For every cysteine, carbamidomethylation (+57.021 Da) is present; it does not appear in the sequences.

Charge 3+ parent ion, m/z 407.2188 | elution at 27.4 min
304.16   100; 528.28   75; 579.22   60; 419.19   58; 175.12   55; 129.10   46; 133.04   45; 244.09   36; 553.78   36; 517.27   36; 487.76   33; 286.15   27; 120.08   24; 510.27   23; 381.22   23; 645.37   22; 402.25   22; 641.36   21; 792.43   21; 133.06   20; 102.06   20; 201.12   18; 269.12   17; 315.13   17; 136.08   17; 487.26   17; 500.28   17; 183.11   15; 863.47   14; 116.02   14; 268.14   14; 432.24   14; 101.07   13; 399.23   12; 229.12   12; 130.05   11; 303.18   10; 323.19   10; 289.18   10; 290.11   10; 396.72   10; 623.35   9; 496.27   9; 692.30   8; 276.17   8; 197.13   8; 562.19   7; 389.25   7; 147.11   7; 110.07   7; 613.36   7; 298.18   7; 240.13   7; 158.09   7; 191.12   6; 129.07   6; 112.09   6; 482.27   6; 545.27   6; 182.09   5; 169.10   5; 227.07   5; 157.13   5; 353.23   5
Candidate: LDQAFKDVQR
Estimated confidence: very high, 99%
Calculated monoisotopic mass: 1218.6357 Da
Error: -0.9 ppm
Matched intensity: 36%
Cleavages seen: 9 of 9
Source protein: Protein unc-45 homolog B (UNC45B, Q8IWX7)
Residues the ladder does not order: none
Matched peaks: imm(Q) = 101.07 | imm(R-NH3) = 112.09 | imm(F) = 120.08 | y1-NH3+ = 158.09 | y1+ = 175.12 | a2+ = 201.12 | b2+ = 229.12 | y2-NH3+ = 286.15 | y2+ = 303.18 | DQA internal = 315.13 | y5++ = 323.19 | y6++ = 396.72 | y3+ = 402.25 | y7++ = 432.24 | y8-H2O++ = 487.26 | y8-NH3++ = 487.76 | y8++ = 496.27 | y4+ = 517.27 | y9-NH3++ = 545.27 | y9++ = 553.78 | y5+ = 645.37 | y6+ = 792.43 | y7+ = 863.47
Likely co-fragmented peptide: ERLELCDER (3+), giving y2+ = 304.16 | b3+ = 399.23 | y3+ = 419.19 | b4+ = 528.28 | y4+ = 579.22 | b5+ = 641.36 | y5+ = 692.30

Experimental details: Sample from Homo sapiens. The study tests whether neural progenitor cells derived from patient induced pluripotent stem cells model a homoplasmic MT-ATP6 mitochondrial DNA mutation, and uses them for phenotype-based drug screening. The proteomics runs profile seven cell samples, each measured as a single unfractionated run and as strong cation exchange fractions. Sample conditions: method: strong cation exchange fractionation; extract: strong cation exchange peptide fraction; fraction: SCX fraction 5. The digestion used trypsin. Peptides were fragmented with HCD.